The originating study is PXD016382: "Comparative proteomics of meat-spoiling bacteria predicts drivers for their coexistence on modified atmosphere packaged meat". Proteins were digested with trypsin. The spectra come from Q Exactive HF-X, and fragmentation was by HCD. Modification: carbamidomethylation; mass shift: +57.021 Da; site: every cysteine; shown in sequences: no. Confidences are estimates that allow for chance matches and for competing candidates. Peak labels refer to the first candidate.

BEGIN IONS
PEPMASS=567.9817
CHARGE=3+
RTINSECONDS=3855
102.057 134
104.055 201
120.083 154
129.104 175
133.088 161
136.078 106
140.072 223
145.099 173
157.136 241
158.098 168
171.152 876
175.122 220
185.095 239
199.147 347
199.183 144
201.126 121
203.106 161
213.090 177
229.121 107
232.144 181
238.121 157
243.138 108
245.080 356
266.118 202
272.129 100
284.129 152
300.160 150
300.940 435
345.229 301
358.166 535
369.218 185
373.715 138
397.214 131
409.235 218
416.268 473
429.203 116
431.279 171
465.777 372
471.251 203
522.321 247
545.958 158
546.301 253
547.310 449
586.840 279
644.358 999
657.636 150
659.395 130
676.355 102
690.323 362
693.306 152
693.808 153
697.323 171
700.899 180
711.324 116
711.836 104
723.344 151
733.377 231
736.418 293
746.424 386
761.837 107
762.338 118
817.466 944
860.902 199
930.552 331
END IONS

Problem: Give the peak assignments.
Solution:
ion	m/z
y12²⁺	644.358
y8	817.466
internal-LDE	358.166
y7	746.424
y9²⁺	465.777
y9	930.552
y14²⁺	736.418
y11²⁺	586.840
y5	546.301
y10²⁺	522.321
y1	175.122
y8²⁺	409.235
internal-LDEL	471.251
y2	232.144
y13²⁺	700.899
b2-H2O	213.090
y4	431.279
a2	203.106
b3-H2O	284.129
internal-ALD	300.160
y7²⁺	373.715
a1	102.057
b4-H2O	397.214
y6	659.395
internal-ALDE	429.203

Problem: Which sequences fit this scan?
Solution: ETALDELIASLDKAGR (confidence 99%)

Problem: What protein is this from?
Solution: PTS fructose transporter subunit IIC (CNY62_08395, A0A291BZ62, Brochothrix thermosphacta), residues 22 to 37 (not unique: other genes encoding it, 1).

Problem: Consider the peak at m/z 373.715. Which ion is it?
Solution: The signal at m/z 373.715 corresponds to y7²⁺, namely the last 7 residues (SLDKAGR), charge 2+.

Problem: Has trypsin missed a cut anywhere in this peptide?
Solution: The peptide has 1, after K13.

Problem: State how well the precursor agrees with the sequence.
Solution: The deviation from the calculated m/z of 567.9721 is +16.9 ppm.